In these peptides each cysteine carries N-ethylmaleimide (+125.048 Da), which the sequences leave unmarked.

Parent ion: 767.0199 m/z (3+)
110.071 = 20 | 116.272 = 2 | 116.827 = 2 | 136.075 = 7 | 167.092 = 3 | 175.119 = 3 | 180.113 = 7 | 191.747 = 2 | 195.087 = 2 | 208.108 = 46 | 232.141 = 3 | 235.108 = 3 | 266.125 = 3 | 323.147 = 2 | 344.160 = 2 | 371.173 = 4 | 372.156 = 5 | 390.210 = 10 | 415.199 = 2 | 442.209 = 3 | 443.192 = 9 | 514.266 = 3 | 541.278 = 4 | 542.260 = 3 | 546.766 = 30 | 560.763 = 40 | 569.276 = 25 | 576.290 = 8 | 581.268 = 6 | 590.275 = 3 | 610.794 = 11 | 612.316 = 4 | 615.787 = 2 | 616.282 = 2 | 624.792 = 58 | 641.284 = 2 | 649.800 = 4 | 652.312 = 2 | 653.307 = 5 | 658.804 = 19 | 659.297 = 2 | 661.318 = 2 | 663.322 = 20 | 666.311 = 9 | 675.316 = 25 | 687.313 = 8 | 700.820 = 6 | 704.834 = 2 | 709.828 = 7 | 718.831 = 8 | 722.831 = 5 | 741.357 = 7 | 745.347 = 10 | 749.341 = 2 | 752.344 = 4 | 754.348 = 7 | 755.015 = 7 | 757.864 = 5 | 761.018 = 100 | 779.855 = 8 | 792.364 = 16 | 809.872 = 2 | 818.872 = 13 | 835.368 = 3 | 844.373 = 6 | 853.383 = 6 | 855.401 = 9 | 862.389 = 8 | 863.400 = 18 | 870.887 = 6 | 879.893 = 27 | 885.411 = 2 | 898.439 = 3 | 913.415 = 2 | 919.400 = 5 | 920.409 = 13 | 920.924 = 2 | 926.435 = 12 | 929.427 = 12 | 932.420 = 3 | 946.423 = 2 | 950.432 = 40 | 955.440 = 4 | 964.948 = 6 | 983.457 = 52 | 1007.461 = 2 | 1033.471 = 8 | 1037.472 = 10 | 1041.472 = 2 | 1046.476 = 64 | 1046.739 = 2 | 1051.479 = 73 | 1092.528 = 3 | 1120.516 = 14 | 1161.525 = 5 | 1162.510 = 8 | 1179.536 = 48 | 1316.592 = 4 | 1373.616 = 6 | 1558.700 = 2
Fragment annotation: nothing assigned
First choice: no confident match
Neutral mass: 2298.038 Da

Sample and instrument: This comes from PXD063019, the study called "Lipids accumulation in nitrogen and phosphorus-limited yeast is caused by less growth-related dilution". Species listed for the study: Yarrowia lipolytica and Rhodotorula toruloides. Recorded for this sample: strain: IFO0880; material: cells; method: label-free data-dependent acquisition, Orbitrap Fusion Lumos. Enzymatic digestion was performed using trypsin. Precursors were fragmented using HCD.